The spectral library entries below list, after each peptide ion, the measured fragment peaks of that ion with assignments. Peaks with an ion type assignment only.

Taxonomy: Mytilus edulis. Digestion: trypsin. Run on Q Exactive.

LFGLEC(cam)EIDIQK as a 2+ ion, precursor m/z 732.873
120.081/100 <imm F>
233.164/71 <a2>
318.181/49 <b3>
1204.581/41 <y10>
1034.479/35 <y8>
261.159/33 <b2>
905.438/32 <y7>
503.281/26 <y4>
275.171/19 <y2>
129.102/19 <y1-H2O>
388.255/19 <y3>
147.113/17 <y1>
258.144/17 <y2-NH3>
143.117/16 <GL-CO internal>
745.411/16 <y6>
257.161/15 <y2-H2O>
616.368/15 <y5>
518.192/15 <C(cam)EID internal>
290.080/14 <EC(cam) internal>
171.112/12 <GL internal>
201.122/10 <ID-CO internal>
272.069/9 <EC(cam)-H2O internal>
1016.462/9 <y8-H2O>
205.096/9 <FG internal>
1147.555/8 <y9>
215.138/7 <LE-CO internal>
130.086/7 <y1-NH3>
102.055/7 <imm E>
229.117/6 <ID internal>
242.150/6 <IQ internal>
403.163/6 <LEC(cam) internal>
243.133/6 <LE internal>
101.071/6 <imm Q>
300.153/6 <GLE internal>
Match confidence: confident, 99%

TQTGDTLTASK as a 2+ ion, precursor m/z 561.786
893.455/100 <y9>
230.113/77 <b2>
792.409/50 <y8>
406.229/47 <y4>
129.102/43 <y1-H2O>
84.081/42 <imm K-NH3>
234.144/36 <y2>
84.045/32 <imm Q-NH3>
147.113/26 <y1>
305.181/26 <y3>
86.097/21 <imm L/I>
130.086/21 <y1-NH3>
620.359/20 <y6>
519.311/15 <y5>
212.103/15 <b2-H2O>
213.087/14 <b2-NH3>
1004.484/14 <y10-NH3>
875.451/13 <y9-H2O>
735.385/13 <y7>
202.117/12 <a2>
101.071/11 <imm Q>
502.252/10 <y10-H2O++>
274.102/7 <TGD internal>
375.149/7 <TGDT internal>
331.160/6 <b3>
215.138/6 <TL internal>
216.134/6 <y2-H2O>
187.143/4 <TL-CO internal>
316.185/4 <TLT internal>
314.134/3 <b3-NH3>
217.081/3 <DT internal>
486.179/3 <b5-NH3>
Match confidence: confident, 99%

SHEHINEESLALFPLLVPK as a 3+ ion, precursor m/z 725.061
523.219/100 <b9-H2O++>
244.165/91 <y2>
324.227/90 <PLL internal>
532.222/77 <b9++>
666.454/74 <y6>
211.144/71 <PL internal>
1046.437/60 <b9-H2O isotope>
1045.430/56 <b9-H2O>
423.292/44 <PLLV internal>
491.195/42 <b4>
604.283/42 <b5>
1063.429/41 <b9>
183.149/41 <PL-CO internal>
488.708/40 <b8++>
1247.560/38 <b11>
201.123/38 <SL internal>
579.762/30 <b10-H2O++>
813.518/30 <y7>
424.187/29 <b7++>
624.785/29 <b11++ isotope>
624.284/28 <b11++>
847.372/27 <b7>
471.296/27 <LFPL internal>
997.641/26 <y9>
926.602/25 <y8>
359.666/15 <b6++>
226.154/15 <y2-H2O>
267.107/14 <HE internal>
976.411/13 <b8>
225.097/13 <b2>
463.204/12 <a4>
251.149/12 <HI internal>
718.332/11 <b6>
185.128/11 <LA internal>
343.235/11 <y3>
333.729/11 <y6++>
Match confidence: confident, 99%

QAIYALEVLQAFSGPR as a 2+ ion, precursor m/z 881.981
1451.768/100 <y13 isotope>
1103.581/97 <y10>
1450.761/86 <y13>
1216.665/82 <y11>
875.471/71 <y8>
313.186/70 <b3>
1288.704/69 <y12 isotope>
1287.699/68 <y12>
974.541/68 <y9>
200.102/52 <b2>
136.075/46 <imm Y>
762.386/44 <y7>
634.329/35 <y6>
1564.850/30 <y14 isotope>
459.223/28 <b4-NH3>
530.261/26 <b5-NH3>
182.092/25 <b2-H2O>
172.107/23 <a2>
1563.847/23 <y14>
348.190/21 <AIY internal>
295.176/20 <b3-H2O>
563.294/20 <y5>
296.158/17 <b3-NH3>
155.081/16 <GP internal>
416.224/15 <y4>
329.190/13 <y3>
235.106/12 <YA internal>
434.201/12 <QAFS internal>
529.275/12 <b5-H2O>
458.239/10 <b4-H2O>
547.285/10 <b5>
363.166/10 <AFSG internal>
419.227/9 <AIYA internal>
1086.568/9 <y10-H2O isotope>
476.250/9 <b4>
243.133/9 <LE internal>
277.154/9 <IY internal>
1085.573/8 <y10-H2O>
312.165/8 <y3-NH3>
771.403/8 <b7-H2O>
745.364/8 <y7-NH3>
643.348/7 <b6-NH3>
272.171/7 <y2>
249.159/7 <IY-CO internal>
772.392/7 <b7-NH3>
185.128/7 <AI internal>
255.144/6 <y2-NH3>
477.233/6 <YALE internal>
175.119/6 <y1>
242.149/4 <LQ internal>
872.974/4 <precursor-H2O++>
789.406/3 <b7>
207.113/3 <YA-CO internal>
Match confidence: confident, 99%

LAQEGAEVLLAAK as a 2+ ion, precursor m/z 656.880
129.102/100 <y1-H2O>
101.071/38 <imm Q>
871.527/30 <y9>
147.112/27 <y1>
1000.562/24 <y10>
515.354/18 <y5>
157.133/18 <a2>
555.811/18 <y11-H2O++>
402.270/17 <y4>
289.186/17 <y3>
258.109/16 <EGA internal>
185.128/15 <b2>
743.464/13 <y7>
130.086/13 <y1-NH3>
218.149/11 <y2>
614.419/11 <y6>
102.055/11 <imm E>
1111.602/9 <y11-NH3>
313.186/8 <b3>
240.098/6 <EGA-H2O internal>
Match confidence: confident, 99%